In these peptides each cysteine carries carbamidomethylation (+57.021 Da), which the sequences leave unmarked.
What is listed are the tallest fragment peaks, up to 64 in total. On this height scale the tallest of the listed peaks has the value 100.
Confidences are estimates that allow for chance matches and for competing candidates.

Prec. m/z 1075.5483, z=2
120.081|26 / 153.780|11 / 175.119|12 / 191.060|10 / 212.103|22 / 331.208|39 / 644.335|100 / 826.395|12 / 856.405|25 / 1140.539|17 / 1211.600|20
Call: LPNPEFQLAAGGVPDPTDVGR (prob. 0.90)
Formula: C95H148N26O31; Theoretical neutral mass: 2149.0804 Da; Error: +0.8 ppm; Explained intensity: 83%; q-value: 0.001; Protein: Elongation of fatty acids protein (KXV57_003477, A0A8H4HZ22); Position in protein: 170-190; Organism: Aspergillus fumigatus; Neutral mass: 2149.082 Da; Order taken from the database: L1-L8, A9-V13, P14-D15, P16-D18, V19-G20
Peak identities: 175.119 = y1 +R, 331.208 = y3 +VG, 644.335 = y6 +PTD, 856.405 = y8 +PD, 1211.600 = y13, 212.103 = internal PN, 120.081 = Imm-F

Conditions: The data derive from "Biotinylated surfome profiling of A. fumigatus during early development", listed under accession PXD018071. The analysed material came from Aspergillus fumigatus CEA10. Digestion: trypsin. Acquisition was done on Q Exactive HF.